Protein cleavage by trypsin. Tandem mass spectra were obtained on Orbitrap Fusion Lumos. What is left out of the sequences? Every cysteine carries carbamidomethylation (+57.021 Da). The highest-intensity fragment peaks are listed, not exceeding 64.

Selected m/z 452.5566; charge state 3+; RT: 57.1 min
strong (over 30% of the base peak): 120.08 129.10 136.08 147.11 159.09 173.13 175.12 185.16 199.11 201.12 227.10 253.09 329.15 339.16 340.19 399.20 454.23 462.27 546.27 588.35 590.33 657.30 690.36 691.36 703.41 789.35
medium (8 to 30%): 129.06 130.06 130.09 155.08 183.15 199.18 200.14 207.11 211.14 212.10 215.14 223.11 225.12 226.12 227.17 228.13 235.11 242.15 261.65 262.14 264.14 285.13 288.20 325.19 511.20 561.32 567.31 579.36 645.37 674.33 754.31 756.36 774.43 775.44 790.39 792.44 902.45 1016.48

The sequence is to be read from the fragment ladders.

The precursor m/z of 452.5566 at charge 3+ translates to a neutral mass of 1354.648 Da.

The y series goes from the C-terminus, and its starting value is water plus a proton (19.018):
y1 147.11: +128.09 = K
y2 262.14: +115.03 = D
y3 399.20: +137.06 = H
y4 546.27: +147.07 = F
y5 674.33: +128.06 = Q
y6 789.35: +115.02 = D
y7 902.45: +113.10 = L/I
y8 1016.48: +114.03 = N
From the last y ion to the whole peptide (MH+): 339.18 = a stretch of undetermined residues

Start at 1.007 (a proton) and follow the b series from the N-terminus:
b2 227.10: +226.09 = maybe E + P; order not shown
b3 340.19: +113.09 = L/I
b4 454.23: +114.04 = N
b5 567.31: +113.08 = L/I

Reading, N- to C-terminus: <226.09>LNLDQFHDK (unresolved stretches are given as masses). Leu and Ile weigh the same, so both are written L.

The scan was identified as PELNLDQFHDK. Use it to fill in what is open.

PE weighs 226.095, for the gap of 226.09.
The peptide's calculated mass is 1354.652 Da.

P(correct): 0.99
Interpreted peaks: 120.08: F immonium, 129.10: y1-H2O, 130.09: y1-NH3, 147.11: y1, 199.11: a2, 227.10: b2, 262.14: y2, 329.15: y5-NH3++, 340.19: b3, 399.20: y3, 454.23: b4, 546.27: y4, 567.31: b5, 657.30: y5-NH3, 674.33: y5, 789.35: y6, 902.45: y7, 1016.48: y8